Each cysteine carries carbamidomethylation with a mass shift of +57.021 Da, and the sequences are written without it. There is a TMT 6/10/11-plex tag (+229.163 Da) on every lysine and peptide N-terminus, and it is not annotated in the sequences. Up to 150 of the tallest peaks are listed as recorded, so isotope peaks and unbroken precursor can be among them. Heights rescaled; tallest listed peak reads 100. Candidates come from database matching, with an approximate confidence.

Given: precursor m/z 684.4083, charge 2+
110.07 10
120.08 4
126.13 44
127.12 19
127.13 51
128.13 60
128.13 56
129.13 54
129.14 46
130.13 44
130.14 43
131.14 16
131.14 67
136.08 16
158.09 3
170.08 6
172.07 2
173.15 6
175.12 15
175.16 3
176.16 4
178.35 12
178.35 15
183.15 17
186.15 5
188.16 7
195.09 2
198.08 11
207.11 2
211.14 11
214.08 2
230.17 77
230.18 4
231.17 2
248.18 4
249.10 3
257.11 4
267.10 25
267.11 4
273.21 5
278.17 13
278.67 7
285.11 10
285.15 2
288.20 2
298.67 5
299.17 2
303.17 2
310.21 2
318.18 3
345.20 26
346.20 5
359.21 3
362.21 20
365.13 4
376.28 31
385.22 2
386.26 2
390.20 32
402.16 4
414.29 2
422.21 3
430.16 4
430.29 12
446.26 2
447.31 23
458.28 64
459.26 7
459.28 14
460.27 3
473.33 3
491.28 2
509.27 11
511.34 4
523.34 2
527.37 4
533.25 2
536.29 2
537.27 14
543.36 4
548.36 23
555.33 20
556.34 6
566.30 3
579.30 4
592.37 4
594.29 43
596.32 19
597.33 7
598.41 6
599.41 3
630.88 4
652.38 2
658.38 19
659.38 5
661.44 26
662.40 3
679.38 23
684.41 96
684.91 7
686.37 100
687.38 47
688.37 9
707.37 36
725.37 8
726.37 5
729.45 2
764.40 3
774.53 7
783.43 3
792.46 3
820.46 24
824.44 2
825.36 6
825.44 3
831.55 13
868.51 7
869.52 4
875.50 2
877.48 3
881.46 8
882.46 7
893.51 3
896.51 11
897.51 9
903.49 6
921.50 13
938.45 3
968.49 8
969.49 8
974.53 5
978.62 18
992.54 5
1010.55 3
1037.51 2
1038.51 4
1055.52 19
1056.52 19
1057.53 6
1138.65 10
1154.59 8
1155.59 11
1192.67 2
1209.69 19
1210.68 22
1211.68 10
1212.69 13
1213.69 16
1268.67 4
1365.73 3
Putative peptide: CFGILTAK
Match confidence: very strong
Modified residues: only the fixed ones
Calculated mass: 1366.8048 Da
Precursor mass error: -2.0 ppm
Intensity explained: 53%
Cleavages seen: 7 of 7
Precursor neutral mass: 1366.802 Da
Order not shown by the fragments: none
Peak labels: [(120.08, "F immonium"), (126.13, "tag reporter"), (127.12, "tag reporter"), (127.13, "tag reporter"), (128.13, "tag reporter"), (128.13, "tag reporter"), (129.13, "tag reporter"), (129.14, "tag reporter"), (130.13, "tag reporter"), (130.14, "tag reporter"), (131.14, "tag reporter"), (131.14, "tag reporter"), (230.17, "cleaved tag"), (231.17, "cleaved tag M+1"), (318.18, "int FGI"), (362.21, "a1"), (376.28, "y1"), (390.20, "b1"), (430.29, "y2-NH3"), (447.31, "y2"), (509.27, "a2"), (537.27, "b2"), (548.36, "y3"), (566.30, "a3"), (594.29, "b3"), (661.44, "y4"), (679.38, "a4"), (684.41, "precursor(2+)"), (684.91, "precursor(2+) M+1"), (707.37, "b4"), (774.53, "y5"), (792.46, "a5"), (820.46, "b5"), (831.55, "y6"), (893.51, "a6"), (903.49, "b6-H2O"), (921.50, "b6"), (974.53, "b7-H2O"), (978.62, "y7"), (992.54, "b7")]

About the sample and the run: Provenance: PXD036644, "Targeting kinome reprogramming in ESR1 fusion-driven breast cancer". Species in the dataset: Homo sapiens and Mus musculus. Sample details: material: patient-derived xenograft tumor; clinical group: ER-positive breast cancer; fraction: 04. The protein sample was treated with trypsin for digestion. Peptides were fragmented with HCD and the spectra were recorded on LTQ Orbitrap.